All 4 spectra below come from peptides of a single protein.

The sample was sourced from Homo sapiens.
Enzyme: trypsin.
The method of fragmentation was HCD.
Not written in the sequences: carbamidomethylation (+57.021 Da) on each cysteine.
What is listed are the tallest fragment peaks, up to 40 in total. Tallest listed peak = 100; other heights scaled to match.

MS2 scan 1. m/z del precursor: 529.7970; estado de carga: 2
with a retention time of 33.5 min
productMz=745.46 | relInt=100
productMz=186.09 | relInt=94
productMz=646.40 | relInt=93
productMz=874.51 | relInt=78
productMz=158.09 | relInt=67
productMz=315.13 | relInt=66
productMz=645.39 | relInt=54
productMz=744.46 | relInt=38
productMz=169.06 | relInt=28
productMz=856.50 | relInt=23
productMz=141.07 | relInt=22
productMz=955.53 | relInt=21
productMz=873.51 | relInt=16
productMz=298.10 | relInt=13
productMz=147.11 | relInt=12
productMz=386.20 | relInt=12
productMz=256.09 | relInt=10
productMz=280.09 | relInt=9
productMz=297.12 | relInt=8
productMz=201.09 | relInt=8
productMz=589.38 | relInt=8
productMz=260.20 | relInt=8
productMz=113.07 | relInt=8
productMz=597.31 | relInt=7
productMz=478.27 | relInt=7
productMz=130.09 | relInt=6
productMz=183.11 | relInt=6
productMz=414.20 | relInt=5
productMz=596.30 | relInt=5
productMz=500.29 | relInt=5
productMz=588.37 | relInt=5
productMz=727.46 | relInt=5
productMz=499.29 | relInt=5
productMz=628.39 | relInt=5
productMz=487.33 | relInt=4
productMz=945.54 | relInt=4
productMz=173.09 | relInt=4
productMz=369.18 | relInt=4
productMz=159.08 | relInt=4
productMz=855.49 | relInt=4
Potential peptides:
1. NAEVGTNLIK [0.99]
Fragment matches:
productMz=745.46 | relInt=100 | ann=?
productMz=186.09 | relInt=94 | ann=b2
productMz=646.40 | relInt=93 | ann=?
productMz=874.51 | relInt=78 | ann=?
productMz=158.09 | relInt=67 | ann=a2
productMz=315.13 | relInt=66 | ann=b3
productMz=645.39 | relInt=54 | ann=y6
productMz=744.46 | relInt=38 | ann=y7
productMz=169.06 | relInt=28 | ann=b2-17
productMz=856.50 | relInt=23 | ann=?
productMz=141.07 | relInt=22 | ann=GT-18 internal
productMz=955.53 | relInt=21 | ann=?
productMz=873.51 | relInt=16 | ann=y8
productMz=298.10 | relInt=13 | ann=b3-17
productMz=147.11 | relInt=12 | ann=y1
productMz=386.20 | relInt=12 | ann=a4
productMz=256.09 | relInt=10 | ann=?
productMz=280.09 | relInt=9 | ann=?
productMz=297.12 | relInt=8 | ann=b3-18
productMz=201.09 | relInt=8 | ann=AE internal
productMz=589.38 | relInt=8 | ann=?
productMz=260.20 | relInt=8 | ann=y2
productMz=113.07 | relInt=8 | ann=?
productMz=597.31 | relInt=7 | ann=?
productMz=478.27 | relInt=7 | ann=?
productMz=130.09 | relInt=6 | ann=y1-17
productMz=183.11 | relInt=6 | ann=?
productMz=414.20 | relInt=5 | ann=b4
productMz=596.30 | relInt=5 | ann=?
productMz=500.29 | relInt=5 | ann=?
productMz=588.37 | relInt=5 | ann=y5
productMz=727.46 | relInt=5 | ann=?
productMz=499.29 | relInt=5 | ann=?
productMz=628.39 | relInt=5 | ann=?
productMz=487.33 | relInt=4 | ann=y4
productMz=945.54 | relInt=4 | ann=?
productMz=173.09 | relInt=4 | ann=AE-28 internal
productMz=369.18 | relInt=4 | ann=?
productMz=159.08 | relInt=4 | ann=GT internal
productMz=855.49 | relInt=4 | ann=y8-18

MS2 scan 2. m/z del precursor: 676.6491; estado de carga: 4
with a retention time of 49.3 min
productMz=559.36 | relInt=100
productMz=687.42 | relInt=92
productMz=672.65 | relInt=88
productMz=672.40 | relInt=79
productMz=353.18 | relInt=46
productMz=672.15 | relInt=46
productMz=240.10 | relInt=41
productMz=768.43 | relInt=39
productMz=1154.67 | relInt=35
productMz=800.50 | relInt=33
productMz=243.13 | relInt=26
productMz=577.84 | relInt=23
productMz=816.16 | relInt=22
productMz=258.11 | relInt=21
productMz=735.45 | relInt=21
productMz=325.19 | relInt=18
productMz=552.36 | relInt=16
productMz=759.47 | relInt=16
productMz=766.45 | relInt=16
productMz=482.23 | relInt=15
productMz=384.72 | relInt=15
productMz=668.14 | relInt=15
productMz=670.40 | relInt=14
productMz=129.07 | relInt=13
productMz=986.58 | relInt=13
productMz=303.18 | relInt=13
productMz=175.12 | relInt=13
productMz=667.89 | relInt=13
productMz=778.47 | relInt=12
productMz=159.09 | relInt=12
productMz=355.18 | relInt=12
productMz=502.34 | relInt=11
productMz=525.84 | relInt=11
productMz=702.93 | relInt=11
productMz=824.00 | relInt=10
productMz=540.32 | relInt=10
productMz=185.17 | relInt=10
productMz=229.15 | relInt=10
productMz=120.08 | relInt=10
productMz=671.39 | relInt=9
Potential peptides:
1. EQLEPVRAKVTGKIPAWLQGTLLR [0.99]
Fragment matches:
productMz=559.36 | relInt=100 | ann=y5
productMz=687.42 | relInt=92 | ann=y6
productMz=672.65 | relInt=88 | ann=precursor-17^4+i
productMz=672.40 | relInt=79 | ann=precursor-17^4
productMz=353.18 | relInt=46 | ann=b3-18
productMz=672.15 | relInt=46 | ann=precursor-18^4
productMz=240.10 | relInt=41 | ann=b2-18
productMz=768.43 | relInt=39 | ann=b21^3
productMz=1154.67 | relInt=35 | ann=y10
productMz=800.50 | relInt=33 | ann=y7
productMz=243.13 | relInt=26 | ann=LE internal
productMz=577.84 | relInt=23 | ann=y10^2
productMz=816.16 | relInt=22 | ann=y22^3
productMz=258.11 | relInt=21 | ann=b2
productMz=735.45 | relInt=21 | ann=y20^3
productMz=325.19 | relInt=18 | ann=?
productMz=552.36 | relInt=16 | ann=PVRAK internal
productMz=759.47 | relInt=16 | ann=?
productMz=766.45 | relInt=16 | ann=b14-18^2
productMz=482.23 | relInt=15 | ann=b4-18
productMz=384.72 | relInt=15 | ann=?
productMz=668.14 | relInt=15 | ann=?
productMz=670.40 | relInt=14 | ann=y6-17
productMz=129.07 | relInt=13 | ann=?
productMz=986.58 | relInt=13 | ann=y8
productMz=303.18 | relInt=13 | ann=?
productMz=175.12 | relInt=13 | ann=y1
productMz=667.89 | relInt=13 | ann=?
productMz=778.47 | relInt=12 | ann=y21^3
productMz=159.09 | relInt=12 | ann=immonium W
productMz=355.18 | relInt=12 | ann=PAW internal
productMz=502.34 | relInt=11 | ann=y4
productMz=525.84 | relInt=11 | ann=?
productMz=702.93 | relInt=11 | ann=?
productMz=824.00 | relInt=10 | ann=?
productMz=540.32 | relInt=10 | ann=?
productMz=185.17 | relInt=10 | ann=?
productMz=229.15 | relInt=10 | ann=?
productMz=120.08 | relInt=10 | ann=?
productMz=671.39 | relInt=9 | ann=?

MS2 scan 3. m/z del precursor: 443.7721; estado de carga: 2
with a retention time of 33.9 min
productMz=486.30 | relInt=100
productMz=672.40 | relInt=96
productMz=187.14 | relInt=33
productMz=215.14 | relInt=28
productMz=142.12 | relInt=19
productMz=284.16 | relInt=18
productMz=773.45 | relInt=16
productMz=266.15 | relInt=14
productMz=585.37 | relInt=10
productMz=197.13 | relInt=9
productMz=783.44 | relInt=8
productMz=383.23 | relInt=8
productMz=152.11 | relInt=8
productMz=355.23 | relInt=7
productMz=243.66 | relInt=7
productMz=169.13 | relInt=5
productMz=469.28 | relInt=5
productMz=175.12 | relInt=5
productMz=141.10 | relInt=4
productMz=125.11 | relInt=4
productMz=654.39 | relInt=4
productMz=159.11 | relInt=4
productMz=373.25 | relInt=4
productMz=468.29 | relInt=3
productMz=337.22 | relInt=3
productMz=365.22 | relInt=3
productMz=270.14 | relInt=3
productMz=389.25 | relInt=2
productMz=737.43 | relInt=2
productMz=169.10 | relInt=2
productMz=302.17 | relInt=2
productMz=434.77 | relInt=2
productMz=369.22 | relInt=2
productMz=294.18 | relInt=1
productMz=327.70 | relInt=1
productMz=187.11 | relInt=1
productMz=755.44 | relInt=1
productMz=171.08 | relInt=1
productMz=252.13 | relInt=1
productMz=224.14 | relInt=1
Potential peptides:
1. LTSVPTLR [0.99]
Fragment matches:
productMz=486.30 | relInt=100 | ann=y4
productMz=672.40 | relInt=96 | ann=y6
productMz=187.14 | relInt=33 | ann=a2
productMz=215.14 | relInt=28 | ann=b2
productMz=142.12 | relInt=19 | ann=?
productMz=284.16 | relInt=18 | ann=b3-18
productMz=773.45 | relInt=16 | ann=y7
productMz=266.15 | relInt=14 | ann=?
productMz=585.37 | relInt=10 | ann=y5
productMz=197.13 | relInt=9 | ann=b2-18
productMz=783.44 | relInt=8 | ann=?
productMz=383.23 | relInt=8 | ann=b4-18
productMz=152.11 | relInt=8 | ann=?
productMz=355.23 | relInt=7 | ann=?
productMz=243.66 | relInt=7 | ann=y4^2
productMz=169.13 | relInt=5 | ann=?
productMz=469.28 | relInt=5 | ann=y4-17
productMz=175.12 | relInt=5 | ann=y1
productMz=141.10 | relInt=4 | ann=?
productMz=125.11 | relInt=4 | ann=?
productMz=654.39 | relInt=4 | ann=y6-18
productMz=159.11 | relInt=4 | ann=SV-28 internal
productMz=373.25 | relInt=4 | ann=?
productMz=468.29 | relInt=3 | ann=y4-18
productMz=337.22 | relInt=3 | ann=?
productMz=365.22 | relInt=3 | ann=?
productMz=270.14 | relInt=3 | ann=?
productMz=389.25 | relInt=2 | ann=y3
productMz=737.43 | relInt=2 | ann=?
productMz=169.10 | relInt=2 | ann=SV-18 internal
productMz=302.17 | relInt=2 | ann=b3
productMz=434.77 | relInt=2 | ann=precursor-18^2
productMz=369.22 | relInt=2 | ann=?
productMz=294.18 | relInt=1 | ann=?
productMz=327.70 | relInt=1 | ann=y6-18^2
productMz=187.11 | relInt=1 | ann=SV internal
productMz=755.44 | relInt=1 | ann=y7-18
productMz=171.08 | relInt=1 | ann=?
productMz=252.13 | relInt=1 | ann=?
productMz=224.14 | relInt=1 | ann=?

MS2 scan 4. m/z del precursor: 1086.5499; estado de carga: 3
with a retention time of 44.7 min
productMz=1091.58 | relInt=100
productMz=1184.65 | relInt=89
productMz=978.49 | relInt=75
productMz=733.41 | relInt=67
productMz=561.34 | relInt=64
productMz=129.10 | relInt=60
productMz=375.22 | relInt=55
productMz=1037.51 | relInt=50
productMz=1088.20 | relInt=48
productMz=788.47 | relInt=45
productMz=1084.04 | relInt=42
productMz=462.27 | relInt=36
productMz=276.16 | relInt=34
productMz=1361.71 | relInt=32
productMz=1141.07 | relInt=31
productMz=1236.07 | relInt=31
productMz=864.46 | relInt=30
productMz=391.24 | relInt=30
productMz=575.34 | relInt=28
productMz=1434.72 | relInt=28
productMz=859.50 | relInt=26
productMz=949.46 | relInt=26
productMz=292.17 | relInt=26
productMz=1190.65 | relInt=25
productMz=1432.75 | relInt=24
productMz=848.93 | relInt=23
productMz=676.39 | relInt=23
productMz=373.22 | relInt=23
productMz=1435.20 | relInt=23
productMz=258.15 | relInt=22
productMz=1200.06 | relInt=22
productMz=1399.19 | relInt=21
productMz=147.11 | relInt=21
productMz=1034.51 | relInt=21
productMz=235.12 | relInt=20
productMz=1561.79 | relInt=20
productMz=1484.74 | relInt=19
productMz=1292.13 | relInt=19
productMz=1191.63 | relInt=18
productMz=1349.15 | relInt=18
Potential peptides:
1. KYVAVNLATSHPHYDEAGNVLNMGTSIVEK [0.99]
Fragment matches:
productMz=1091.58 | relInt=100 | ann=y10
productMz=1184.65 | relInt=89 | ann=b11
productMz=978.49 | relInt=75 | ann=y9
productMz=733.41 | relInt=67 | ann=y7
productMz=561.34 | relInt=64 | ann=b5
productMz=129.10 | relInt=60 | ann=y1-18
productMz=375.22 | relInt=55 | ann=y3
productMz=1037.51 | relInt=50 | ann=y19^2
productMz=1088.20 | relInt=48 | ann=?
productMz=788.47 | relInt=45 | ann=b7
productMz=1084.04 | relInt=42 | ann=b20^2
productMz=462.27 | relInt=36 | ann=b4
productMz=276.16 | relInt=34 | ann=y2
productMz=1361.71 | relInt=32 | ann=y13
productMz=1141.07 | relInt=31 | ann=?
productMz=1236.07 | relInt=31 | ann=?
productMz=864.46 | relInt=30 | ann=y8
productMz=391.24 | relInt=30 | ann=b3
productMz=575.34 | relInt=28 | ann=y5
productMz=1434.72 | relInt=28 | ann=?
productMz=859.50 | relInt=26 | ann=b8
productMz=949.46 | relInt=26 | ann=?
productMz=292.17 | relInt=26 | ann=b2
productMz=1190.65 | relInt=25 | ann=y11
productMz=1432.75 | relInt=24 | ann=y14
productMz=848.93 | relInt=23 | ann=b15^2
productMz=676.39 | relInt=23 | ann=y6
productMz=373.22 | relInt=23 | ann=b3-18
productMz=1435.20 | relInt=23 | ann=?
productMz=258.15 | relInt=22 | ann=y2-18
productMz=1200.06 | relInt=22 | ann=y22^2
productMz=1399.19 | relInt=21 | ann=?
productMz=147.11 | relInt=21 | ann=y1
productMz=1034.51 | relInt=21 | ann=b19^2
productMz=235.12 | relInt=20 | ann=HP internal
productMz=1561.79 | relInt=20 | ann=y15
productMz=1484.74 | relInt=19 | ann=?
productMz=1292.13 | relInt=19 | ann=y24^2
productMz=1191.63 | relInt=18 | ann=?
productMz=1349.15 | relInt=18 | ann=y25^2

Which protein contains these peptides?
Beta,beta-carotene 15,15'-dioxygenase (BCO1, Q9HAY6).

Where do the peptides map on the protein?
EQLEPVRAKVTGKIPAWLQGTLLR (11-34), KYVAVNLATSHPHYDEAGNVLNMGTSIVEK (162-191), LTSVPTLR (350-357), NAEVGTNLIK (368-377).

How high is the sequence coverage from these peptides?
covered=72; length=547 residues; coverage=13%